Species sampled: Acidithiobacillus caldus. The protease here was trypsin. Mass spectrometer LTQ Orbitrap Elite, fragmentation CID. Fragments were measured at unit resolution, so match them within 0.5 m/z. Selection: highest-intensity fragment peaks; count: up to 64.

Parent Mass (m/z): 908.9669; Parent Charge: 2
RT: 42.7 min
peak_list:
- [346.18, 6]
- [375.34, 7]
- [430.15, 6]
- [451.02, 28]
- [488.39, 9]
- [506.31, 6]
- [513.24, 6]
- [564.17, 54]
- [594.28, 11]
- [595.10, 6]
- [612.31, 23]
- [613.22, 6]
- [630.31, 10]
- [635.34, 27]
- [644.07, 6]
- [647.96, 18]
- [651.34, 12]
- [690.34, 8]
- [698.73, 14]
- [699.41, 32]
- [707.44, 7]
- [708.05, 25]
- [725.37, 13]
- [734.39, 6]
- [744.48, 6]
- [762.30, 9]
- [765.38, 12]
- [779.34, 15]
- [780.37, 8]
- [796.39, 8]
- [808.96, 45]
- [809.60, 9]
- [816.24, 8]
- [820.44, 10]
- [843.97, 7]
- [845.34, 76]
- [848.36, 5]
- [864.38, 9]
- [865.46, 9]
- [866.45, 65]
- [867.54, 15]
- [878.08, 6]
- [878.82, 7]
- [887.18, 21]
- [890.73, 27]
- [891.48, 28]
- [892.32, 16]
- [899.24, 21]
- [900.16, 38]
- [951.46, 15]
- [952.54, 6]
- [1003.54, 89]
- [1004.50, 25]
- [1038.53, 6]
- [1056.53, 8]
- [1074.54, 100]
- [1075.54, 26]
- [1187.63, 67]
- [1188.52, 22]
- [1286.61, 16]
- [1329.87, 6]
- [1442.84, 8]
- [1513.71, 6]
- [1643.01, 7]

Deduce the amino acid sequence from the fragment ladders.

Precursor m/z = 908.9669, charge = 2+, neutral mass = 1815.919 Da.

Reading the y ions from the C-terminus, with water plus a proton (19.018) as the start:
y ion 488.39: +469.37 = an unread stretch
y ion 651.34: +162.95 = Y
y ion 779.34: +128.00 = K/Q
y ion 866.45: +87.11 = S
y ion 1003.54: +137.09 = H
y ion 1074.54: +71.00 = A
y ion 1187.63: +113.09 = L/I
y ion 1286.61: +98.98 = V
End of the y ladder to MH+: 530.32 = an unread stretch

The b series goes from the N-terminus, and its starting value is a proton (1.007):
b ion 630.31: +629.30 = an unread stretch
b ion 951.46: +321.15 = an unread stretch
b ion 1038.53: +87.07 = S
b ion 1442.84: +404.31 = an unread stretch
b ion 1513.71: +70.87 = A
b ion 1643.01: +129.30 = E
Final b -> MH+ less water: 155.91 = R

Given the precursor mass, the b ion at 1442.84 and the y ion at 488.39 break bonds that are 113.30 apart: L/I

The steps fix (530.32 Da)VLAHS(K/Q)YLAER, where a mass stands for residues that they leave open. Read L as L or I.

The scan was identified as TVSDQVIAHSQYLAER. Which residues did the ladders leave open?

530.32 = TVSDQ (calculated 530.234)
The whole peptide comes to 1815.912 Da, against 1815.919 measured.

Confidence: high
Peaks accounted for:
ion	m/z
y4	488.39
b5-H2O	513.24
y10++	594.28
b6-H2O	612.31
b6	630.31
y11++	644.07
y5	651.34
y12++	708.05
b7-H2O	725.37
y6-NH3	762.30
y13++	765.38
y6	779.34
y6 isotope	780.37
b8-H2O	796.39
y14++	808.96
y7-H2O	848.36
y7	866.45
y7 isotope	867.54
precursor-H2O++	900.16
b9	951.46
b9 isotope	952.54
y8	1003.54
y8 isotope	1004.50
b10	1038.53
y9-H2O	1056.53
y9	1074.54
y9 isotope	1075.54
y10	1187.63
y10 isotope	1188.52
y11	1286.61
b13	1442.84
b14	1513.71
b15	1643.01